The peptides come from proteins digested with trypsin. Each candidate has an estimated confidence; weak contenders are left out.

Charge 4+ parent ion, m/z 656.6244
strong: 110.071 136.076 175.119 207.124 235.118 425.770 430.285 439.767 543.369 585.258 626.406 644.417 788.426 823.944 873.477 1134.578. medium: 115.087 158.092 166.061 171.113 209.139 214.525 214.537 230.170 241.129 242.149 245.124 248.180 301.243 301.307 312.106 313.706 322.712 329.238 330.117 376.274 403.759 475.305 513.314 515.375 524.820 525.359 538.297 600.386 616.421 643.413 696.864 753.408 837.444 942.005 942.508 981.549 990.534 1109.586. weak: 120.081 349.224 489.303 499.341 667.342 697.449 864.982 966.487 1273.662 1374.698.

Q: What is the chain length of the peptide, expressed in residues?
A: 22 residues.

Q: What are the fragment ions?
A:
m/z 175.119: y1
m/z 538.297: y4
m/z 667.342: y5
m/z 837.444: y7
m/z 966.487: y8
m/z 1134.578: y10
m/z 788.426: y14++
m/z 823.944: y15++
m/z 873.477: y16++
m/z 942.005: y17++
m/z 990.534: y18++
m/z 329.238: b1
m/z 430.285: b2
m/z 543.369: b3
m/z 644.417: b4
m/z 439.767: b6++
m/z 489.303: b7++
m/z 524.820: b8++
m/z 158.092: y1-NH3
m/z 245.124: y2-NH3
m/z 1374.698: y12-NH3
m/z 525.359: b3-H2O
m/z 626.406: b4-H2O
m/z 301.243: a1
m/z 515.375: a3
m/z 616.421: a4
m/z 171.113: internal VA
m/z 207.124: internal PH-CO
m/z 235.118: internal PH
m/z 242.149: internal VAA
m/z 110.071: H immonium
m/z 136.076: Y immonium
m/z 230.170: whole tag
m/z 942.508: y17++ isotope

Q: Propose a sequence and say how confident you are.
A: (tmt)-VTITPHVAAITRPAEAVEYISR (prob. 99%)

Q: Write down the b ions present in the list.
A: b1, b2, b3, b4, b6, b7 and b8.